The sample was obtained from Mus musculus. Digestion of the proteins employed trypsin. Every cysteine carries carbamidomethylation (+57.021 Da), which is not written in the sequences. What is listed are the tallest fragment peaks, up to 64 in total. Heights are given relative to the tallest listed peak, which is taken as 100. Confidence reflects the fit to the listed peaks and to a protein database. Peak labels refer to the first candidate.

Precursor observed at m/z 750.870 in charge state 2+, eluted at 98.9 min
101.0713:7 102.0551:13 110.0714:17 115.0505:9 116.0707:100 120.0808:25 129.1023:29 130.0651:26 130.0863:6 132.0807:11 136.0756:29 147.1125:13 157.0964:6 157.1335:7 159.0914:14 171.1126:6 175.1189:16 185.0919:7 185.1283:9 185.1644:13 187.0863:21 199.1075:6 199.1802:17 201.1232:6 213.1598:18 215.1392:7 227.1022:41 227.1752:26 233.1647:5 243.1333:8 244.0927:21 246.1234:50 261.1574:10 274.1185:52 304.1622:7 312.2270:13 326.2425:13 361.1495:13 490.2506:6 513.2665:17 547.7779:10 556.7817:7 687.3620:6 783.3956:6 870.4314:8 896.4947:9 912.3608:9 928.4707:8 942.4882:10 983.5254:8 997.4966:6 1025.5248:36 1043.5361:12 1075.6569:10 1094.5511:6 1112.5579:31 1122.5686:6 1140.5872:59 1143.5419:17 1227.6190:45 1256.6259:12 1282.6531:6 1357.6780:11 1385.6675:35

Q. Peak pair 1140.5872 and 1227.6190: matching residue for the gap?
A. The step is 87.0318; serine (S) has residue mass 87.0320 and matches it.

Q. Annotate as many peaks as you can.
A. 116.07 -> y1; 942.49 -> y8; 1043.54 -> y9; 1140.59 -> y10; 1227.62 -> y11; 274.12 -> b2; 361.15 -> b3; 1143.54 -> b10; 1256.63 -> b11; 1385.67 -> b12; 227.10 -> y2-H2O; 1025.52 -> y9-H2O; 513.27 -> y9-H2O^2+; 1122.57 -> y10-H2O; 246.12 -> a2; 1357.68 -> a12; 157.10 -> SP-CO internal; 171.11 -> PT-CO internal; 185.09 -> SP internal; 199.11 -> PT internal; 215.14 -> LE-CO internal; 243.13 -> LE internal; 102.06 -> imm E; 159.09 -> imm W

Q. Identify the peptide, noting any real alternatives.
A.
1. SWSPTGERLELEP (confident)